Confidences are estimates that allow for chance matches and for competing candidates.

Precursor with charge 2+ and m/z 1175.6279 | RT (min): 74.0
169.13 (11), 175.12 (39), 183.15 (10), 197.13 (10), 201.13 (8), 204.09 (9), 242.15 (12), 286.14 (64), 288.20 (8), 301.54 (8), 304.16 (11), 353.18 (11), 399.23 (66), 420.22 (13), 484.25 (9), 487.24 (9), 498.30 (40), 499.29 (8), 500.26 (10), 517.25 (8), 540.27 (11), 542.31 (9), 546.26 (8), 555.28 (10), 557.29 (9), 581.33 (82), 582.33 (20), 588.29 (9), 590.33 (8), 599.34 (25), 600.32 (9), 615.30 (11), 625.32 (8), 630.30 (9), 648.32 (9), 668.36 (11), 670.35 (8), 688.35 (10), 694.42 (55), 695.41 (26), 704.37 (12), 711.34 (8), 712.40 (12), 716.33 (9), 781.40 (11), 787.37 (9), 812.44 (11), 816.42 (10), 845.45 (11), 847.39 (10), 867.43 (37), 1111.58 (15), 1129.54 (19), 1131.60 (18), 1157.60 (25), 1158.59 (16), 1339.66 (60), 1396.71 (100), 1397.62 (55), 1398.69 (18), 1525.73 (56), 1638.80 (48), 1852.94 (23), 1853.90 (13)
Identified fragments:
ion	m/z
y1	175.12
y4	420.22
y7	704.37
y8	867.43
y10	1129.54
y12	1339.66
y13	1396.71
y14	1525.73
y15	1638.80
y17	1852.94
b2	286.14
b3	399.23
b4	498.30
b5	599.34
b5-H2O	581.33
b6-H2O	694.42
Candidate: [+57.0215]-IDIVTLLEGPIFDYGNISGTR - 0.70
Neutral mass: 2349.241 Da

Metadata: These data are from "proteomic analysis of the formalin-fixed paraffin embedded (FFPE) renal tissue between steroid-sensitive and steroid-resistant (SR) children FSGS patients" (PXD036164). The sample analysed here came from Homo sapiens. Sample details: material: kidney biopsy, formalin-fixed paraffin-embedded; clinical group: focal segmental glomerulosclerosis (children). Cleaved with trypsin. Data were collected with HCD fragmentation on Q Exactive HF.